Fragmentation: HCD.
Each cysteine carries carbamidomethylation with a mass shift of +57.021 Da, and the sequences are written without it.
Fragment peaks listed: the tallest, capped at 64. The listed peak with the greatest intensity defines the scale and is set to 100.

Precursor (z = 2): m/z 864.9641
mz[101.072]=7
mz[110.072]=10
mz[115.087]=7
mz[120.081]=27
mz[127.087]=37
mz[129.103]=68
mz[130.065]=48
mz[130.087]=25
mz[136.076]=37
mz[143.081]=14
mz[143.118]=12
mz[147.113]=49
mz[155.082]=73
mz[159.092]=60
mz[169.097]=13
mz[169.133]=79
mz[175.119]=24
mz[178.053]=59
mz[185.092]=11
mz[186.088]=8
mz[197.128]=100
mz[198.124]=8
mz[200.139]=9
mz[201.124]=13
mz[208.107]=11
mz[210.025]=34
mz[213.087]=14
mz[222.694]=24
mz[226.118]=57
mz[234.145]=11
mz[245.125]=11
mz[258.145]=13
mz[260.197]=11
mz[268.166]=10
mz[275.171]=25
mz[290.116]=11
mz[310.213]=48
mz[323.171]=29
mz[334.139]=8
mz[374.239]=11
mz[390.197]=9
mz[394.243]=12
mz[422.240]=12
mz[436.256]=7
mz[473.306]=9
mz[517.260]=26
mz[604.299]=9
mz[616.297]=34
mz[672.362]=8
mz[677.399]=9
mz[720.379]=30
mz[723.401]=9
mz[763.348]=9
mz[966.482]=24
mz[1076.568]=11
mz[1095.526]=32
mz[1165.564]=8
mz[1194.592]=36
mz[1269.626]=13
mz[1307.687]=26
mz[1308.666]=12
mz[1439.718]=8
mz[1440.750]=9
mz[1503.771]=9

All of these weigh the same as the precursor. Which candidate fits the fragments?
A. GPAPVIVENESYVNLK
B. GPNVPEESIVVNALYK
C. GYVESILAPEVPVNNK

Choose A, GPAPVIVENESYVNLK.

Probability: 99%
Matched peaks: y1 +K (147.113), y2 +L (260.197), y3 +N (374.239), y4 +V (473.306), y6 +SY (723.401), y8 +NE (966.482), y9 +E (1095.526), y10 +V (1194.592), y11 +I (1307.687), b2 +GP (155.082), b3 +A (226.118), b4 +P (323.171), b5 +V (422.240), y1-H2O (129.103), y1-NH3 (130.087), b3-H2O (208.107), a2 (127.087), a3 (198.124), a5 (394.243), internal APV (268.166), internal PVI (310.213), immonium Y (136.076)